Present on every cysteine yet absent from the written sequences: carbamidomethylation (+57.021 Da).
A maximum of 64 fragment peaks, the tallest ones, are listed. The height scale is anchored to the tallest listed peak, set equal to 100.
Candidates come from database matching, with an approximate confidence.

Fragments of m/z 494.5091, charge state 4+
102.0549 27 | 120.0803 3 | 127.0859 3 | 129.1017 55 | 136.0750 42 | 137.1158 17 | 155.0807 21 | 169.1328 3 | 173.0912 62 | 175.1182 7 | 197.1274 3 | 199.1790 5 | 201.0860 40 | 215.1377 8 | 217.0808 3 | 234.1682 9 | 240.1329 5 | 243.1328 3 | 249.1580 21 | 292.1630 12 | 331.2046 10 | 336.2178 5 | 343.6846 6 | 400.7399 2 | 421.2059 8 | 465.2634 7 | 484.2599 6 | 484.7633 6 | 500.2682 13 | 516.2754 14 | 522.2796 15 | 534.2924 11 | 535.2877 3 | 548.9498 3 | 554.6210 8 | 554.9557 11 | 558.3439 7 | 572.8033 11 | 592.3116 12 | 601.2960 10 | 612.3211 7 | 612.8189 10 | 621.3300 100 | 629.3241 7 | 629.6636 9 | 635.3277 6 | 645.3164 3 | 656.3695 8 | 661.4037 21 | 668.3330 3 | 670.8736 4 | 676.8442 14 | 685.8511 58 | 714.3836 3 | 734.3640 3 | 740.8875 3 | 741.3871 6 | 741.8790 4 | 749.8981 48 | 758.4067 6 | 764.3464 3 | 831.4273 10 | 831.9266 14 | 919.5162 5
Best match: AELYKEPTNEELNRLR (prob. 99%)
Elemental formula: C85H139N25O29
Mass error: -4.9 ppm
Intensity explained: 66%
Backbone bonds with an ion: 13 of 15
Source protein: Nucleolar protein 6 (NOL6, Q9H6R4)
Location: 58-73
Measured neutral mass: 1974.007 Da
Order not shown by the fragments: N13-L15
Ions assigned: 102.0549 [imm(E)]; 136.0750 [imm(Y)]; 173.0912 [a2]; 175.1182 [y1]; 201.0860 [b2]; 215.1377 [int(EL-CO)]; 243.1328 [int(EL)]; 292.1630 [int(YK)]; 336.2178 [y5^2]; 400.7399 [y6^2]; 421.2059 [int(YKE)]; 465.2634 [y7^2]; 500.2682 [y12^3]; 522.2796 [y8^2]; 534.2924 [int(ELYK)]; 554.6210 [y13^3]; 554.9557 [y13^3 13C]; 558.3439 [y4]; 572.8033 [y9^2]; 592.3116 [y14^3]; 612.3211 [y10-H2O^2]; 612.8189 [y10-NH3^2]; 621.3300 [y10^2]; 635.3277 [y15^3]; 676.8442 [y11-H2O^2]; 685.8511 [y11^2]; 734.3640 [b6]; 740.8875 [y12-H2O^2]; 741.3871 [y12-NH3^2]; 749.8981 [y12^2]; 831.4273 [b7]

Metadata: organism=Homo sapiens. Sample details: extract: whole proteome; method: triplex SILAC (light/medium/heavy), basic reversed-phase fractionation, Q Exactive; silac mix: light lenalidomide 1 uM, medium lenalidomide 10 uM, heavy DMSO; fraction: 19. Proteins were cut into peptides with trypsin. Fragmented using HCD.